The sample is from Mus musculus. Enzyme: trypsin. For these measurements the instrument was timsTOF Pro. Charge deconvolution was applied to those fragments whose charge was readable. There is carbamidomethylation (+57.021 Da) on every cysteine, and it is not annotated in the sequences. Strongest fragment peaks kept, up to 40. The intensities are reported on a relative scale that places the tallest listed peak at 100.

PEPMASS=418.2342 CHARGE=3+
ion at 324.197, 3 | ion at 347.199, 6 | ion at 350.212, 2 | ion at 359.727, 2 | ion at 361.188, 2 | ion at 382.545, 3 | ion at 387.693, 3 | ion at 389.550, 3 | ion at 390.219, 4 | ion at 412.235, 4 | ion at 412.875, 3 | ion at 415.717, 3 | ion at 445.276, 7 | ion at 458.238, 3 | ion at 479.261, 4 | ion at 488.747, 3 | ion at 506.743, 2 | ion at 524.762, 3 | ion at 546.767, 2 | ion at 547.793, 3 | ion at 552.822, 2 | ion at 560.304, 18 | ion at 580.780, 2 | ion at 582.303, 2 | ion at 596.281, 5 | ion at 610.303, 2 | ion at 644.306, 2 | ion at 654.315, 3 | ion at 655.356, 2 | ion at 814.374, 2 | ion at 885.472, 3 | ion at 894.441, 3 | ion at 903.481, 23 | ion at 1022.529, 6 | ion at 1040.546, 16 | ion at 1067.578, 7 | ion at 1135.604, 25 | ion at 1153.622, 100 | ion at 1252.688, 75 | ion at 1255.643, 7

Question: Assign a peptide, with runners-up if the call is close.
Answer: VIHEK[+86.0368]DGQIK (prob. 90%)

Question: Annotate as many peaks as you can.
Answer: 445.276 y(4), 560.304 y(5), 903.481 y(7), 1040.546 y(8), 1153.622 y(9), 479.261 b(4), 347.199 b(5)++, 885.472 y(7)-H2O, 1022.529 y(8)-H2O, 1135.604 y(9)-H2O, 412.235 parent-H2O+++, 1252.688 parent

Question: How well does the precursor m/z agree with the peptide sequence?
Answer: The calculated m/z is 418.2347, so the error is -1.2 ppm.

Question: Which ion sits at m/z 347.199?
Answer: Ion: b(5)++. m/z: 347.199. Corresponds to the first 5 residues (VIHEK), charge 2+.